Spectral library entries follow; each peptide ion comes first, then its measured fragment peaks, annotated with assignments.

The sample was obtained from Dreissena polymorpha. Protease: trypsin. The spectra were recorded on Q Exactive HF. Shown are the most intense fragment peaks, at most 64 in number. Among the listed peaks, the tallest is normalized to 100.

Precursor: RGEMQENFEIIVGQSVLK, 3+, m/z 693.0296
1) [147.11:14] <y1>
2) [159.09:6]
3) [173.13:3]
4) [175.12:13]
5) [183.15:5]
6) [185.16:12] <internal IV-CO>
7) [186.09:6] <internal GQ>
8) [187.14:3]
9) [197.13:7]
10) [199.18:10] <internal II-CO>
11) [201.12:3]
12) [213.16:7] <internal IV>
13) [215.14:12] <y4-NH3++>
14) [226.08:3]
15) [227.17:3] <internal II>
16) [241.08:5]
17) [242.15:5]
18) [249.12:6] <internal FE-CO>
19) [255.11:11] <internal GQS-H2O>
20) [260.20:20] <y2>
21) [268.17:5]
22) [273.12:9] <internal GQS>
23) [277.12:12] <internal FE>
24) [285.15:7] <internal VGQ>
25) [326.18:3]
26) [328.13:3]
27) [343.17:10] <b3>
28) [354.18:16]
29) [359.26:6] <y3>
30) [366.16:5] <b6++>
31) [372.19:8] <internal VGQS>
32) [423.18:3] <b7++>
33) [446.29:15] <y4>
34) [453.24:3]
35) [474.21:23] <b4>
36) [485.27:6]
37) [491.24:3]
38) [496.72:21] <b8++>
39) [552.72:6] <b9-NH3++>
40) [556.35:5] <y5-H2O>
41) [574.36:3] <y5>
42) [602.27:25] <b5>
43) [631.38:65] <y6>
44) [703.32:8] <a6>
45) [730.45:64] <y7>
46) [731.31:27] <b6>
47) [813.52:3]
48) [817.36:9] <a7>
49) [843.53:39] <y8>
50) [845.36:56] <b7>
51) [956.61:16] <y9>
52) [964.43:17] <a8>
53) [992.42:23] <b8>
54) [1076.44:6]
55) [1085.65:7] <y10>
56) [1093.48:27] <a9>
57) [1104.45:11] <b9-NH3>
58) [1121.47:100] <b9>
59) [1206.55:12]
60) [1218.53:3]
61) [1234.56:30] <b10>
62) [1319.64:7] <a11>
63) [1347.63:8] <b11>
64) [1359.73:7]
Probability: 99%

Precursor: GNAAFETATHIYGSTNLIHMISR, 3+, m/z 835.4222
1) [172.07:12] <b2>
2) [173.13:2]
3) [175.12:11] <y1>
4) [183.15:4]
5) [185.09:2]
6) [186.09:2]
7) [201.12:7]
8) [211.14:2]
9) [212.10:2]
10) [223.11:15]
11) [243.11:10] <b3>
12) [244.16:5]
13) [251.10:15]
14) [269.12:2]
15) [272.17:100]
16) [279.10:2]
17) [286.15:1]
18) [294.14:2]
19) [297.12:2] <b4-NH3>
20) [308.11:2]
21) [311.17:2]
22) [341.18:2]
23) [358.21:8] <y3-NH3>
24) [366.13:50]
25) [379.14:7]
26) [383.19:2]
27) [433.21:2]
28) [451.22:5]
29) [463.18:5]
30) [478.21:6]
31) [487.20:2]
32) [523.26:2]
33) [592.25:5]
34) [596.32:9]
35) [614.36:2]
36) [643.34:10] <y5>
37) [644.33:2]
38) [726.37:1]
39) [749.35:2]
40) [756.42:2] <y6>
41) [823.42:12]
42) [901.46:5]
43) [905.47:1]
44) [920.47:50]
45) [931.48:2]
46) [957.99:2] <y17++>
47) [958.51:2]
48) [983.54:2] <y8>
49) [997.53:8]
50) [1033.53:2]
51) [1061.52:2]
52) [1077.55:2]
53) [1079.52:2]
54) [1094.58:11]
55) [1095.57:7]
56) [1096.04:2] <y19++>
57) [1096.55:4] <y19++ isotope>
58) [1111.60:12]
59) [1131.56:2] <y20++>
60) [1191.64:44]
61) [1228.64:8] <y11>
62) [1391.71:15] <y12>
63) [1504.79:6] <y13>
64) [1641.83:2] <y14>
Probability: 90%

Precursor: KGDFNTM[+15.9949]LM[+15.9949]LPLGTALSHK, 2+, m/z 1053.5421
1) [168.07:30]
2) [175.12:14]
3) [183.57:4]
4) [186.08:25]
5) [204.09:100]
6) [225.10:19]
7) [266.16:19] <y2-H2O>
8) [284.17:30] <y2>
9) [301.15:7] <b3>
10) [366.14:5]
11) [371.20:33] <y3>
12) [380.15:6]
13) [545.24:13] <b5-NH3>
14) [555.32:8] <y5>
15) [562.26:6] <b5>
16) [645.29:6] <b6-H2O>
17) [663.30:4] <b6>
18) [713.40:14] <y7>
19) [746.35:7] <b7-CH4SO>
20) [810.36:6] <b7>
21) [859.43:6] <b16-H2O++>
22) [895.44:5]
23) [905.52:8] <y9-H2O>
24) [923.54:74] <y9>
25) [957.49:7]
26) [957.98:6]
27) [980.54:6]
28) [981.04:8]
29) [989.54:49]
30) [1012.53:18]
31) [1021.54:75] <precursor-CH4SO++>
32) [1036.63:27] <y10>
33) [1037.61:5]
34) [1044.53:8] <precursor-H2O++>
35) [1055.55:8]
36) [1119.56:32] <b10-CH4SO>
37) [1183.59:17]
38) [1232.75:7]
39) [1233.72:6]
40) [1296.72:5] <y12>
41) [1379.77:6] <y13-CH4SO>
42) [1480.81:13]
43) [1672.84:6]
44) [1679.89:20]
Probability: 99%

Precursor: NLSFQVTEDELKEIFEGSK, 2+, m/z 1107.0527
1) [175.12:11]
2) [183.11:10] <internal LS-H2O>
3) [200.14:54] <a2>
4) [201.12:9] <internal LS>
5) [207.11:16] <internal SF-CO>
6) [211.11:11] <b2-NH3>
7) [228.13:100] <b2>
8) [234.15:10] <y2>
9) [235.11:14] <internal SF>
10) [252.13:8]
11) [276.13:19] <internal FQ>
12) [291.17:37] <y3>
13) [297.16:66] <b3-H2O>
14) [315.17:25] <b3>
15) [358.17:9]
16) [363.17:27] <internal SFQ>
17) [402.20:9] <y4-H2O>
18) [420.21:18] <y4>
19) [444.22:24] <b4-H2O>
20) [462.24:16] <b4>
21) [463.19:7]
22) [567.28:43] <y5>
23) [573.27:9] <b5-NH3>
24) [590.30:14] <b5>
25) [618.29:10]
26) [647.34:9]
27) [672.33:5] <b6-NH3>
28) [680.37:26] <y6>
29) [689.36:11] <b6>
30) [791.40:8] <y7-H2O>
31) [809.40:31] <y7>
32) [812.42:8] <y14++>
33) [845.39:11]
34) [867.93:10] <y15-NH3++>
35) [937.50:26] <y8>
36) [944.46:5]
37) [949.97:11] <y16++>
38) [958.47:9]
39) [993.49:12] <y17++>
40) [1050.58:16] <y9>
41) [1055.49:5]
42) [1098.54:9] <precursor-NH3++>
43) [1161.61:5] <y10-H2O>
44) [1179.62:24] <y10>
45) [1208.53:9]
46) [1271.71:5]
47) [1294.66:30] <y11>
48) [1295.65:14]
49) [1309.58:11]
50) [1405.68:10] <y12-H2O>
51) [1410.63:22]
52) [1423.70:30] <y12>
53) [1506.73:11] <y13-H2O>
54) [1523.70:22]
55) [1524.75:90] <y13>
56) [1533.73:5] <b13>
57) [1605.79:10] <y14-H2O>
58) [1622.76:11]
59) [1623.81:39] <y14>
60) [1734.86:15] <y15-NH3>
61) [1751.89:19] <y15>
62) [1752.85:13]
63) [1898.94:10] <y16>
64) [1985.97:9] <y17>
Probability: 99%

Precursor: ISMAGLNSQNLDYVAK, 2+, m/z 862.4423
1) [120.08:21]
2) [127.09:15]
3) [129.10:50] <y1-H2O>
4) [130.09:17] <y1-NH3>
5) [136.08:28] <imm Y>
6) [143.12:6] <internal GL-CO>
7) [147.11:36] <y1>
8) [155.08:7]
9) [171.11:7] <internal GL>
10) [173.13:22] <a2>
11) [175.12:19]
12) [183.11:15] <b2-H2O>
13) [191.08:15] <internal SM-CO>
14) [200.14:7] <y2-H2O>
15) [201.12:50] <b2>
16) [203.08:9] <internal MA>
17) [216.10:7] <internal SQ>
18) [218.15:49] <y2>
19) [219.08:23] <internal SM>
20) [228.13:17] <internal LN>
21) [232.14:84]
22) [242.15:8] <internal AGL>
23) [260.11:22] <internal MAG>
24) [287.14:6]
25) [290.12:8] <internal SMA>
26) [311.17:16]
27) [314.15:51] <b3-H2O>
28) [317.22:24] <y3>
29) [329.13:24]
30) [330.14:7] <internal NSQ>
31) [332.16:10] <b3>
32) [347.13:9]
33) [347.17:9]
34) [348.17:8]
35) [356.19:6] <internal QNL>
36) [432.23:8] <a5>
37) [442.22:17] <b5-H2O>
38) [460.22:15] <b5>
39) [480.28:46] <y4>
40) [518.28:6]
41) [595.31:35] <y5>
42) [708.39:18] <y6>
43) [790.42:6]
44) [801.41:6]
45) [819.42:100]
46) [822.43:25] <y7>
47) [842.01:7]
48) [845.40:55]
49) [877.44:7]
50) [933.47:7] <y8-NH3>
51) [934.45:6]
52) [950.48:17] <y8>
53) [1024.52:9]
54) [1037.53:43] <y9>
55) [1040.54:8]
56) [1134.54:18] <y10-NH3>
57) [1151.57:68] <y10>
58) [1264.65:17] <y11>
59) [1265.64:7]
60) [1280.64:7]
61) [1304.64:7] <y12-NH3>
62) [1321.67:44] <y12>
63) [1392.72:19] <y13>
64) [1393.74:13]
Probability: 99%

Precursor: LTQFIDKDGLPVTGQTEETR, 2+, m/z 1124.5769
1) [156.53:1]
2) [175.12:5] <y1>
3) [197.13:1] <b2-H2O>
4) [204.09:1]
5) [213.11:5]
6) [233.17:1]
7) [272.17:2]
8) [276.14:1] <internal QF>
9) [276.17:3] <y2>
10) [325.19:5] <b3-H2O>
11) [343.20:5] <b3>
12) [356.15:2]
13) [358.22:1]
14) [389.22:1] <internal QFI>
15) [405.21:1] <y3>
16) [462.27:3] <a4>
17) [490.27:6] <b4>
18) [503.21:3]
19) [603.36:1] <b5>
20) [635.30:2] <y5>
21) [642.35:1]
22) [718.38:1] <b6>
23) [765.90:2] <y14++>
24) [820.38:2] <y7>
25) [823.41:1] <y15++>
26) [921.43:4] <y8>
27) [943.47:2]
28) [952.47:1]
29) [961.50:6] <b8>
30) [976.52:1]
31) [1018.52:1] <b9>
32) [1063.59:1]
33) [1064.58:4]
34) [1070.56:4]
35) [1081.62:100]
36) [1092.05:4]
37) [1093.54:1]
38) [1100.55:1]
39) [1102.56:3]
40) [1103.59:3]
41) [1104.63:1]
42) [1106.57:2]
43) [1107.59:34]
44) [1115.57:4] <precursor-H2O++>
45) [1117.55:43] <y10>
46) [1131.61:4] <b10>
47) [1230.64:4] <y11>
48) [1283.64:1]
49) [1287.66:17] <y12>
50) [1326.66:2]
51) [1402.68:13] <y13>
52) [1410.73:1]
53) [1530.78:7] <y14>
54) [1531.76:3]
55) [1645.80:8] <y15>
56) [1758.88:4] <y16>
Probability: 99%